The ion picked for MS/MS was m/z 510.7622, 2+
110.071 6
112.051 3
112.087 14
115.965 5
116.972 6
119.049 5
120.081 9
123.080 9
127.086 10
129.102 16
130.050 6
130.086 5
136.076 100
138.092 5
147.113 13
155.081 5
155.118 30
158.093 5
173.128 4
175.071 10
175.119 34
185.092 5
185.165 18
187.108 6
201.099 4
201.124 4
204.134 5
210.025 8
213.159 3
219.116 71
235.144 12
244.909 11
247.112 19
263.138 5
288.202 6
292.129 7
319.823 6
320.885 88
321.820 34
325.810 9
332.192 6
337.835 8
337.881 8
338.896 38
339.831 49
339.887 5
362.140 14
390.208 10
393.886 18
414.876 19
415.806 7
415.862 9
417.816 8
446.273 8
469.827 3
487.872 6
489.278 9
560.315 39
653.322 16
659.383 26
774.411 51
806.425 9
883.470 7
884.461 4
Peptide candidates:
- M(ox)VDVAVTNR	high
PTMs: oxidation on M1
Calculated monoisotopic mass: 1019.5070 Da
Mass error: +2.8 ppm
Source protein: N-acetylmuramic acid 6-phosphate etherase (murQ, O33701)
Protein's organism: Synechococcus elongatus
Observed mass: 1019.510 Da
Ion assignments: 112.087 (Imm-R-NH3); 158.093 (y(1)-NH3); 175.119 (y(1)); 219.116 (a(2)); 247.112 (b(2)); 362.140 (b(3)); 390.208 (y(3)); 489.278 (y(4)); 560.315 (y(5)); 659.383 (y(6)); 774.411 (y(7))

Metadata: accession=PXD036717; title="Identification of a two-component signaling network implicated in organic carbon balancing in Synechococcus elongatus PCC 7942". This one is from Synechococcus elongatus PCC 7942 = FACHB-805. Conditions of this sample: strain: PCC 7942; material: cells; genotype: sucrose export strain (CscB-SPS); extract: streptavidin-enriched biotinylated proteins; comparison: ManS-APEX2 bait versus parent strain without fusion. Proteins were digested with trypsin. Instrument for these spectra: Q Exactive. The software merged each recognised isotope cluster into one peak at charge 1.